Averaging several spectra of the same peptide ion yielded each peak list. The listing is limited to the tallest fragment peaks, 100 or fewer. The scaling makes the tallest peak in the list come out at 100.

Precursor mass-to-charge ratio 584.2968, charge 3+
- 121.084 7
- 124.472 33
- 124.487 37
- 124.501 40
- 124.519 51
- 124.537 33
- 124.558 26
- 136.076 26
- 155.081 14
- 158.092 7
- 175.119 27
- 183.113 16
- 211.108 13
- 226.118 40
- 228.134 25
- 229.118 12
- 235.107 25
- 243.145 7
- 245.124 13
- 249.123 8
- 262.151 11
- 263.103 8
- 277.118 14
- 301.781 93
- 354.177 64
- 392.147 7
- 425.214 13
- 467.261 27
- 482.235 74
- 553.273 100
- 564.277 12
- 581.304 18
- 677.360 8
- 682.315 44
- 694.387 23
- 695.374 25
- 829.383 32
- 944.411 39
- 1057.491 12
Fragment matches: {"175.12": "y1+", "262.15": "y2+", "425.21": "y3+", "482.24": "y4+", "553.27": "y5+", "682.32": "y6+", "829.38": "y7+", "944.41": "y8+", "1057.49": "y9+", "228.13": "b2+", "581.30": "b5+", "694.39": "b6+", "158.09": "y1-NH3+", "245.12": "y2-NH3+", "211.11": "b2-NH3+", "564.28": "b5-NH3+", "677.36": "b6-NH3+", "226.12": "int PQ", "229.12": "int LD", "235.11": "int DF-CO", "249.12": "int FE-CO", "263.10": "int DF", "277.12": "int FE", "354.18": "int PQQ", "392.15": "int DFE", "467.26": "int PQQI", "695.37": "int PQQILD", "136.08": "immonium Y"}
ID: LNPQQILDFEAGYSR, 0.99
Calculated monoisotopic mass: 1749.8686 Da

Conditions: Species of origin: Escherichia coli. The peptide ions were fragmented by HCD.